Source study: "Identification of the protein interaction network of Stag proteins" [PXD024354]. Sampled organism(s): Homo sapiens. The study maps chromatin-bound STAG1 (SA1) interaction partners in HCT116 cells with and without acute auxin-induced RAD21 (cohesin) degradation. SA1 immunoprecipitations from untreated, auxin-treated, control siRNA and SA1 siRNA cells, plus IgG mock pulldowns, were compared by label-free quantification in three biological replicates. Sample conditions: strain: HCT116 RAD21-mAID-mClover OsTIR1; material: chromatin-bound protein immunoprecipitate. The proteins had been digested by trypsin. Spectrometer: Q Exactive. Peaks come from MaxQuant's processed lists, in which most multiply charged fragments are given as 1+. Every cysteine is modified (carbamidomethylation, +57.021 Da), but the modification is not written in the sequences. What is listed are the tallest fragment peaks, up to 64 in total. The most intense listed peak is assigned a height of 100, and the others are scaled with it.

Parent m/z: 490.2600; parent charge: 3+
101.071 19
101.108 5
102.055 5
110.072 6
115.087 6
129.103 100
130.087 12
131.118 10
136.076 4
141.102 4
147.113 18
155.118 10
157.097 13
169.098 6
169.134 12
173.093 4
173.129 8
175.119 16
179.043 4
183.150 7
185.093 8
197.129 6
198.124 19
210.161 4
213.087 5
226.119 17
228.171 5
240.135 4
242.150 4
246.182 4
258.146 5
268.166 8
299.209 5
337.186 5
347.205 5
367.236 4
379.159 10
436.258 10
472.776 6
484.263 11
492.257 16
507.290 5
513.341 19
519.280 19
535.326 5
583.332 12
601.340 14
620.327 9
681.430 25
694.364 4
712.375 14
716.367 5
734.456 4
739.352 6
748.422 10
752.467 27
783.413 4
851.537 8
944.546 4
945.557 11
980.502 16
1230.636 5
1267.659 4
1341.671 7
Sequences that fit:
1) SPQPDPVKTPTSSK (good)
Mods: none | Molecular formula: C63H105N17O23 | Share of listed intensity explained: 34% | Bonds covered: 6 of 13 | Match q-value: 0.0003 | Source protein: Proliferation marker protein Ki-67 (MKI67, P46013) | Residues: 1983-1996 | Taxon: Homo sapiens | Order not fixed by the main ion series: S1-P2, Q3-D5, P6-V7, P10-S13
Fragment assignments: 101.071: imm. Q, 101.108: imm. K, 129.103: y1-H2O, 130.087: y1-NH3, 147.113: y1, 157.097: a2, 185.093: b2, 472.776: y9++, 519.280: y5, 620.327: y6, 748.422: y7, 944.546: y9, 1267.659: y12-NH3